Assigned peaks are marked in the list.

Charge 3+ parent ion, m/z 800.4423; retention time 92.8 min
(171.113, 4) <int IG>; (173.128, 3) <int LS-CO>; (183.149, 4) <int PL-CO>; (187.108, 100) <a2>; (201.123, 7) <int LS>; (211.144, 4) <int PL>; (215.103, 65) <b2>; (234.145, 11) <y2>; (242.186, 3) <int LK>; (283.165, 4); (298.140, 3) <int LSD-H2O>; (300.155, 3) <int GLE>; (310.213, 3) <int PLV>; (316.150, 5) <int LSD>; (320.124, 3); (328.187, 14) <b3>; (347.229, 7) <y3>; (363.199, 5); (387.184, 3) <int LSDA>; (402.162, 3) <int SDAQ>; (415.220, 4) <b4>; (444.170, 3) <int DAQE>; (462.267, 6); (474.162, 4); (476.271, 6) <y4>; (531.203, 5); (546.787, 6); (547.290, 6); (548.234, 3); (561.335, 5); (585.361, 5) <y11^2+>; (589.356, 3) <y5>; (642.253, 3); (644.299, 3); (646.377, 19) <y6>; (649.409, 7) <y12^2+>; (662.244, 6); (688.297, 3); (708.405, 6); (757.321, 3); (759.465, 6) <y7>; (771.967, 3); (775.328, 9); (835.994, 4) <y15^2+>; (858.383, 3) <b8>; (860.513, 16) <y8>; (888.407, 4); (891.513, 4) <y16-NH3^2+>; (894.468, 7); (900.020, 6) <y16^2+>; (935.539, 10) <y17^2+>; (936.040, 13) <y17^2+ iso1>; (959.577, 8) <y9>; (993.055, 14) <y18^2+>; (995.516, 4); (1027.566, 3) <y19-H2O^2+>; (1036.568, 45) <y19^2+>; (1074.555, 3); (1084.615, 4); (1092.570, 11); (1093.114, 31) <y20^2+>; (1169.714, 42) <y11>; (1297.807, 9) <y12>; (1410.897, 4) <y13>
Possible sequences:
1) DVLSDAQEMLKPLVTIGLEISK [almost certain]
Elemental formula: C106H183N25O35S | Error: +0.9 ppm | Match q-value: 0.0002 | Protein: phosphoglucomutase (alpha-D-glucose-1,6-bisphosphate-dependent) (PSYICH_LOCUS15297, A0A9P0GIZ6) | Location: 528-549 | Protein's organism: Psylliodes chrysocephalus | Neutral mass: 2398.305 Da | Residues whose order the peaks leave open: D1-V2, P12-L13, S21-K22

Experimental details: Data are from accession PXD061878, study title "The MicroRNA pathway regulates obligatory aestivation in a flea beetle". The sample analysed here came from Psylliodes chrysocephalus. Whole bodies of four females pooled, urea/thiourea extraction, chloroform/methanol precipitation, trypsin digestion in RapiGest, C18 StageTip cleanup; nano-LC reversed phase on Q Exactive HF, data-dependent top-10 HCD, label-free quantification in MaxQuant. Sample details: material: whole body, adult females (pool of 4). Proteins were cut into peptides with trypsin. Peptides were fragmented with HCD.